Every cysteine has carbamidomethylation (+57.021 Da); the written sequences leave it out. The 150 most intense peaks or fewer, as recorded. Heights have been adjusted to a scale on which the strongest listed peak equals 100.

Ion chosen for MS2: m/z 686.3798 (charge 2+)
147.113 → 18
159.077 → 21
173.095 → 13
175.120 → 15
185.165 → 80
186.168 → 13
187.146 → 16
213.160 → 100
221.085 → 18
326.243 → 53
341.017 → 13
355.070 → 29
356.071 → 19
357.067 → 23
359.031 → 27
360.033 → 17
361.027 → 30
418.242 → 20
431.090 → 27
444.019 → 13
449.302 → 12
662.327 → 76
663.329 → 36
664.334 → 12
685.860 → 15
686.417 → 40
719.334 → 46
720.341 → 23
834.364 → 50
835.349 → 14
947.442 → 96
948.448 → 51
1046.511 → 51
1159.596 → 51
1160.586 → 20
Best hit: IVLVLDGEDVGSR
Conf.: firm
Mods: none | Explained intensity: 56% | Cleavages seen: 7 of 12 | Measured neutral mass: 1370.745 Da | Order taken from the database: I1-V2, G7-D9, V10-S12
Explained peaks:
| m/z | ion |
|---|---|
| 213.160 | b2 |
| 947.442 | y9 |
| 185.165 | a2 |
| 326.243 | b3 |
| 948.448 | y9 M+1 |
| 1046.511 | y10 |
| 1159.596 | y11 |
| 834.364 | y8 |
| 719.334 | y7 |
| 720.341 | y7 M+1 |
| 418.242 | y4 |
| 175.120 | y1 |
| 186.168 | a2 M+1 |

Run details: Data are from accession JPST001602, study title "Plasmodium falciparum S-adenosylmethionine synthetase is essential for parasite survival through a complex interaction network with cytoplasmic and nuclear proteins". Experimental condition: organism: Plasmodium falciparum; strain: NF54; extract: streptavidin pull-down of biotinylated proteins; method: nanoLC-MS/MS Orbitrap Exploris 480 DDA positive mode. Protease: trypsin. The data were collected using HCD fragmentation.